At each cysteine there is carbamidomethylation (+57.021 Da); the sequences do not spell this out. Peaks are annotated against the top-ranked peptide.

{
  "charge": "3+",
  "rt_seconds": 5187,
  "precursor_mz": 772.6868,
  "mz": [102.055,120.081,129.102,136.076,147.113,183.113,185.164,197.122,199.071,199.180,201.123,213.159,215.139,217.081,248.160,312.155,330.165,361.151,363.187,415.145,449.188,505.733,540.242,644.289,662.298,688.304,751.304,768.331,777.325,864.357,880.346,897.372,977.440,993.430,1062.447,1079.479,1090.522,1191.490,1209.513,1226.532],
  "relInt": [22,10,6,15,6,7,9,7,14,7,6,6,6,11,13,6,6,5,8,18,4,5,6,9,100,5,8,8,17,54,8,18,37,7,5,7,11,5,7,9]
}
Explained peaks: 102.055 (imm. E); 120.081 (imm. F); 129.102 (y1-H2O); 136.076 (imm. Y); 147.113 (y1); 183.113 (LS-H2O internal); 199.071 (SE-H2O internal); 201.123 (LS internal); 217.081 (SE internal); 248.160 (y2); 312.155 (ELS-H2O internal); 330.165 (ELS internal); 363.187 (y3); 415.145 (DPSD internal); 449.188 (b7²⁺); 505.733 (b8²⁺); 540.242 (b9-H2O²⁺); 644.289 (y6-H2O); 662.298 (y6); 751.304 (b6-NH3); 768.331 (b6); 777.325 (y7); 864.357 (y8); 880.346 (b7-NH3); 897.372 (b7); 977.440 (y9); 993.430 (b8-NH3); 1079.479 (b9-H2O); 1090.522 (y10); 1209.513 (b10-NH3); 1226.532 (b10)
Suggested sequence: RGYFN(deam)EELSEILSDPSDDTK
Certainty: 98%
Other possibilities: none close
Formula: C99H150N24O40
Theoretical neutral mass: 2315.0441 Da
Error: -2.4 ppm
Share of listed intensity explained: 89%
Bond coverage: 11 of 19
Source protein: Desmoplakin (DSP, P15924)
Residues: 2394-2413
Observed mass: 2315.039 Da
Residues the ladder does not order: R1-E6, S9-E10, P15-D17

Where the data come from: The sample originates from Homo sapiens. Conditions of this sample: material: saliva; clinical group: healthy; fraction: 6. Enzyme: trypsin. Tandem mass spectra were obtained by HCD.